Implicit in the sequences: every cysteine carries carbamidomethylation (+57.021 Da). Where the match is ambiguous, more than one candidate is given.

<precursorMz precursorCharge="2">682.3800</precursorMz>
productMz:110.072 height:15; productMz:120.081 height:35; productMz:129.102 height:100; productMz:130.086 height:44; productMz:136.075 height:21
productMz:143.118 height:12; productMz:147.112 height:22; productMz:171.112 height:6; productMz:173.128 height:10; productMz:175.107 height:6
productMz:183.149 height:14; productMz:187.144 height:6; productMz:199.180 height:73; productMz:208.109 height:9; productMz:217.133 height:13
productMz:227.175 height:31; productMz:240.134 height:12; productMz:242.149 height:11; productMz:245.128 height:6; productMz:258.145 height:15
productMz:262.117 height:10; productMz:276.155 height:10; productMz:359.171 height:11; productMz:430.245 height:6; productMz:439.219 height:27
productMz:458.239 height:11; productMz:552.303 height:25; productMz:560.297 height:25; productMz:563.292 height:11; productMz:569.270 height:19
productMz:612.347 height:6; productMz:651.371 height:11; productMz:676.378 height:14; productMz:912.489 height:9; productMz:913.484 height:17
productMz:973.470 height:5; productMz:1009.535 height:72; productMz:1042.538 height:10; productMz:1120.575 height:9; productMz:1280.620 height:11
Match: LLQPFNVLYEK - 0.90
PTMs: none
Share of listed intensity explained: 76%
Cleavages seen: 8 of 10
Protein: Proliferation-associated protein 2G4 (PA2G4, Q9UQ80)
Organism: Homo sapiens
Observed mass: 1362.745 Da
Order not fixed by the main ion series: F5-N6
Fragment matches:
y1-H2O+: 129.102
a2+: 199.180
y8+: 1009.535
y1-NH3+: 130.086
Imm-F: 120.081
b2+: 227.175
y3+: 439.219
y9-H2O++: 560.297
y4+: 552.303
y1+: 147.112
Imm-Y: 136.075
y2-H2O+: 258.145
PF-CO internal: 217.133
PFNV internal: 458.239
y5+: 651.371
LQ internal: 242.149
PFN internal: 359.171
y2+: 276.155
FN internal: 262.117
y9-NH3+: 1120.575
y7+: 912.489
PF internal: 245.128

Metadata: The sample was obtained from Homo sapiens. Ions fragmented via HCD.